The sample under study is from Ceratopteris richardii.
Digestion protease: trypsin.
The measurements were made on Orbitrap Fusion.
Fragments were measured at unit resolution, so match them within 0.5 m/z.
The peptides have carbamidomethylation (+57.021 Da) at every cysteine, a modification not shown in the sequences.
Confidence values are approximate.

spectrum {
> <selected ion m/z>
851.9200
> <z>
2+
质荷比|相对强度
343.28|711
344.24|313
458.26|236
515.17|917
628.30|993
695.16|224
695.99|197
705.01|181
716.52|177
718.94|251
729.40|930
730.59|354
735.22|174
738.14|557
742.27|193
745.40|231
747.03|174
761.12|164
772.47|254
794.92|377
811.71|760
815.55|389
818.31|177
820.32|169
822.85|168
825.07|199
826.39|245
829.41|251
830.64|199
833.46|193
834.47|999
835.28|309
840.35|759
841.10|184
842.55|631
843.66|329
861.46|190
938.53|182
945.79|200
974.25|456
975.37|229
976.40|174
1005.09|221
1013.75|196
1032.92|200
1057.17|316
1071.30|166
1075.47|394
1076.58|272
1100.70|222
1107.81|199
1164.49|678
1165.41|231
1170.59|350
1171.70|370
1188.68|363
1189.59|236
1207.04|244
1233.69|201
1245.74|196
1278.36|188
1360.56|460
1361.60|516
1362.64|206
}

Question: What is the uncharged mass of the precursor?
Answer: From (m/z − 1.00728) × 2 we get 1701.825 Da.

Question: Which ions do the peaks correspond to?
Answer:
628.30 → y6
729.40 → y7
515.17 → y5
343.28 → y3
842.55 → y8
1361.60 → y12
1360.56 → b12
974.25 → b8
1075.47 → b9
1188.68 → b10
730.59 → y7+i
1170.59 → b10-H2O
843.66 → y8+i
1076.58 → b9+i
458.26 → y4
1189.59 → b10+i
975.37 → b8+i
1362.64 → y12+i
1245.74 → b11
861.46 → b7

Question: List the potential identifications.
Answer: IVEEDM[+15.9949]QLTLGDPAR (99%)

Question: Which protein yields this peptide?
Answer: Pyruvate, phosphate dikinase (KP509_21G000900, A0A8T2S8S2), residues 157 to 171.